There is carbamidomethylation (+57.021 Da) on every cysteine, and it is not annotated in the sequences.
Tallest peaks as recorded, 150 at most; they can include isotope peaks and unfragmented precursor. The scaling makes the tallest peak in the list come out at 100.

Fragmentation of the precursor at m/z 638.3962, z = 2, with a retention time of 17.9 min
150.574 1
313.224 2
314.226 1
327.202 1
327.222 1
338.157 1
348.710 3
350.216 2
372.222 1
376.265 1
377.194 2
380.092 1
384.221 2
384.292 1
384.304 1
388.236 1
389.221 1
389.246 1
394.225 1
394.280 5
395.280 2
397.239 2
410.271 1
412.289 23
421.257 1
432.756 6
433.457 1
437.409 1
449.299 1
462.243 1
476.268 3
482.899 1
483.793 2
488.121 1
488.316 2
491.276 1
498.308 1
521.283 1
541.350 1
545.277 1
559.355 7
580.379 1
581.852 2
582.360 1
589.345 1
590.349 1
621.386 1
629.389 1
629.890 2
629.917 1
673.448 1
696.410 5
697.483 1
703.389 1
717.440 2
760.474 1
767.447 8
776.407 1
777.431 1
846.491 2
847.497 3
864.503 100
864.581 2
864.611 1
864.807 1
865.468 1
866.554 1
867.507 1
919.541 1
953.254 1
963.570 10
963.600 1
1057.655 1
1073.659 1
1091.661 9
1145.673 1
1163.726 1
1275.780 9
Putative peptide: LAKVPAHAVITR
Match confidence: 99%
Modified residues: none | Calculated mass: 1274.7823 Da | Mass error: -3.5 ppm | Stretches of unproven order: I10-R12
Fragment annotation: 389.246 is y(3), 488.316 is y(4), 559.355 is y(5), 696.410 is y(6), 348.710 is y(6) 2+, 767.447 is y(7), 864.503 is y(8), 432.756 is y(8) 2+, 963.570 is y(9), 1091.661 is y(10), 581.852 is y(11) 2+, 313.224 is b(3), 412.289 is b(4), 580.379 is b(6), 717.440 is b(7), 372.222 is y(3)-NH3, 541.350 is y(5)-H2O, 846.491 is y(8)-H2O, 1073.659 is y(10)-H2O, 1145.673 is y(11)-NH3, 394.280 is b(4)-H2O, 350.216 is b(7)-H2O 2+, 384.292 is a(4), 629.389 is prec-H2O 2+, 629.890 is prec-NH3 2+, 1275.780 is prec, 377.194 is internal-PAHA, 589.345 is internal-PAHAVI, 395.280 is b(4)-H2O isotope, 590.349 is internal-PAHAVI isotope

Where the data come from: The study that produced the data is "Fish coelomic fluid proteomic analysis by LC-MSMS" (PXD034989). Protease used: trypsin. Mass spectrometer used: timsTOF Pro.